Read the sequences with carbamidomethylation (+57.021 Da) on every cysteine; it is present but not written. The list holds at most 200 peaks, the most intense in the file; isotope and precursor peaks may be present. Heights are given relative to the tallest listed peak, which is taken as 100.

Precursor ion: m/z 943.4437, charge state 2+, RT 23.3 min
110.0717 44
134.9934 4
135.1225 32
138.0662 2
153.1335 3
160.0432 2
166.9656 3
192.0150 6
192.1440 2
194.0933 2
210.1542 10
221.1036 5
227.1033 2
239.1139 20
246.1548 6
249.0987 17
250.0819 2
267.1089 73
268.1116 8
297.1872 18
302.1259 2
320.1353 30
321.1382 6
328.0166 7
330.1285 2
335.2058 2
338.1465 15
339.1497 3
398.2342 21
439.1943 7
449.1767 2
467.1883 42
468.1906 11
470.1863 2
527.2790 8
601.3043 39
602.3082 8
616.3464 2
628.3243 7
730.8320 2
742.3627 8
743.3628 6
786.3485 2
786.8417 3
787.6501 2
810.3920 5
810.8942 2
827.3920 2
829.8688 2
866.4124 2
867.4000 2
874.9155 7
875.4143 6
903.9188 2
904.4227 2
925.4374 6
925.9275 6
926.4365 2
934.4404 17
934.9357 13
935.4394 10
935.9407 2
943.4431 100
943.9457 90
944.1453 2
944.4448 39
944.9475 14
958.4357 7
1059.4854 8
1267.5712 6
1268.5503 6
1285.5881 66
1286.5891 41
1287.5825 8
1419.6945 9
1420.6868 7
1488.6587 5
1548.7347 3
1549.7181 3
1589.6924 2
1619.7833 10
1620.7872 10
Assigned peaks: 153.1335 y1 | 210.1542 y2 | 297.1872 y3 | 398.2342 y4 | 527.2790 y5 | 628.3243 y6 | 742.3627 y7 | 958.4357 y9 | 1059.4854 y10 | 1285.5881 y12 | 1419.6945 y13 | 1548.7347 y14 | 1619.7833 y15 | 810.3920 y15²⁺ | 874.9155 y16²⁺ | 267.1089 b2 | 338.1465 b3 | 467.1883 b4 | 601.3043 b5 | 827.3920 b7 | 1488.6587 b13 | 1589.6924 b14 | 135.1225 y1-H2O | 192.1440 y2-H2O | 1267.5712 y12-H2O | 1268.5503 y12-NH3 | 866.4124 y16-NH3²⁺ | 249.0987 b2-H2O | 320.1353 b3-H2O | 449.1767 b4-H2O | 786.3485 b14-H2O²⁺ | 786.8417 b14-NH3²⁺ | 829.8688 b15-H2O²⁺ | 239.1139 a2 | 439.1943 a4 | 934.4404 precursor-H2O²⁺ | 943.4431 precursor²⁺ | 227.1033 PE internal | 330.1285 EAE internal | 110.0717 imm(H) | 268.1116 b2+i | 321.1382 b3-H2O+i | 339.1497 b3+i | 468.1906 b4+i | 602.3082 b5+i | 743.3628 y7+i | 810.8942 y15²⁺+i | 875.4143 y16²⁺+i | 934.9357 precursor-H2O²⁺+i | 935.4394 precursor-H2O²⁺+2i | 935.9407 precursor-H2O²⁺+3i | 943.9457 precursor²⁺+i | 944.4448 precursor²⁺+2i | 944.9475 precursor²⁺+3i | 1286.5891 y12+i | 1287.5825 y12+2i | 1420.6868 y13+i | 1620.7872 y15+i
Candidate: HEAEK[Label:13C(6)]PETSENTETSGK[Label:13C(6)]
Posterior probability: 99%
Modifications: a heavy SILAC label on K5 and a heavy SILAC label on K17
Molecular formula: C63[13C]12H120N22O34
Calculated mass: 1884.8740 Da
Share of listed intensity explained: 93%
Cleavages seen: 14 of 16
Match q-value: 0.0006
Protein: LIM domain and actin-binding protein 1 (Lima1, Q9ERG0)
Location: 170-186
Species: Mus musculus

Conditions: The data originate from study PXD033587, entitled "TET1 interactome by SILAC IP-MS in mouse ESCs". The sample originates from Mus musculus. Conditions of this sample: material: embryonic stem cells; silac mix: Tet1 FLAG IP (light) vs empty vector IP (heavy). Enzyme used for proteolysis: trypsin. The measurements used LTQ Orbitrap Velos as the mass spectrometer and HCD for fragmentation.